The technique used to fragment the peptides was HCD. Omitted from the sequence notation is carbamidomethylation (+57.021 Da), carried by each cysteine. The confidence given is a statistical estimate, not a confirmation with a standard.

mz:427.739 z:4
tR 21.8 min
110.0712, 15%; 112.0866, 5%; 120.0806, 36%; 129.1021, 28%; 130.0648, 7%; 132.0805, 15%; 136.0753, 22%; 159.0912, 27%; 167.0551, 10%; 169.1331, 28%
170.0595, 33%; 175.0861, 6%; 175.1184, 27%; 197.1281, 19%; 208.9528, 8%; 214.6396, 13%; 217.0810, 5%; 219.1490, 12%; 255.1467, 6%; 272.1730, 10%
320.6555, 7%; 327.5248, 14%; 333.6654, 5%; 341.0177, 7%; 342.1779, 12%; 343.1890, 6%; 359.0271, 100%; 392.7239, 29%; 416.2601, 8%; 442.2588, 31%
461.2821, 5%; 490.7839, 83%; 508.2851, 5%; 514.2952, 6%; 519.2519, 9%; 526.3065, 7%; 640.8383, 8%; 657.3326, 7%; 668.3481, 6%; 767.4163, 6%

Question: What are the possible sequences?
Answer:
1) WLKNDAPVVQEPRR	99%

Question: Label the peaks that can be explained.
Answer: 175.1184 [y1], 343.1890 [y5^2+], 392.7239 [y6^2+], 442.2588 [y7^2+], 490.7839 [y8^2+], 327.5248 [y8^3+], 526.3065 [y9^2+], 214.6396 [b3^2+], 657.3326 [b5], 640.8383 [b11^2+], 767.4163 [b13^2+], 668.3481 [y5-NH3], 320.6555 [b5-NH3^2+], 272.1730 [a2], 169.1331 [internal-PV-CO], 197.1281 [internal-PV], 112.0866 [immonium R-NH3], 159.0912 [immonium W]